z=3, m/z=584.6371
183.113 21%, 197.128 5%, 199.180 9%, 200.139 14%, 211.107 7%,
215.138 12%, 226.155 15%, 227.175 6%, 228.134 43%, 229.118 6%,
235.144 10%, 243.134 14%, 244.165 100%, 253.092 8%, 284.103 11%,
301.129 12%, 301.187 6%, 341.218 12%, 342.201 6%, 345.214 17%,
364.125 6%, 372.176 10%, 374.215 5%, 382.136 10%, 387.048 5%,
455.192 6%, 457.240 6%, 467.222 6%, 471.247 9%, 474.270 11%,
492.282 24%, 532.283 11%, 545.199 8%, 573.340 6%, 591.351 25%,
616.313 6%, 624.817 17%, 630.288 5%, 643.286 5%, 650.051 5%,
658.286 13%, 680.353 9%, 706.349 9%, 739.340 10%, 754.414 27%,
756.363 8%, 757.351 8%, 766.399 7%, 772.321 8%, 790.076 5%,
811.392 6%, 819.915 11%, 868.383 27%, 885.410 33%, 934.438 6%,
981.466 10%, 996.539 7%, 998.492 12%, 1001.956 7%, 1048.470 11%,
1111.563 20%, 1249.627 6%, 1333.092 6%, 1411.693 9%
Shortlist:
* LNLYHDEIYVFTPK | near certain
Mods: none
Calculated monoisotopic mass: 1750.8930 Da
Precursor error: -2.0 ppm
Source protein: GTP pyrophosphokinase (relA, Q8KC80)
Position in protein: 389-402
Organism: Chlorobaculum tepidum
Order not fixed by the main ion series: P13-K14
Fragment assignments: a2 200.139 | b2-NH3 211.107 | internal EI-CO 215.138 | y2-H2O 226.155 | b2 228.134 | internal EI 243.134 | y2 244.165 | internal HD 253.092 | internal YH 301.129 | b3 341.218 | y3 345.214 | internal HDE-H2O 364.125 | internal HDE 382.136 | y4-H2O 474.270 | y4 492.282 | internal YHDE 545.199 | y5-H2O 573.340 | y5 591.351 | y10++ 624.817 | y11++ 706.349 | b6-NH3 739.340 | y6 754.414 | b6 756.363 | y13-NH3++ 811.392 | y13++ 819.915 | b7-NH3 868.383 | b7 885.410 | b8-NH3 981.466 | y8 996.539 | b8 998.492 | y9 1111.563 | y11 1411.693

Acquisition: In terms of species, the sample is from Chlorobaculum tepidum TLS. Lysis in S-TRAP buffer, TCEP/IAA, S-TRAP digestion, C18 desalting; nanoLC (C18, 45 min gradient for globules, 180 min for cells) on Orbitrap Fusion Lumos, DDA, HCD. The sample: material: whole cell lysate; time: 40 hours post incubation. Protein cleavage by trypsin. Frag. method: HCD.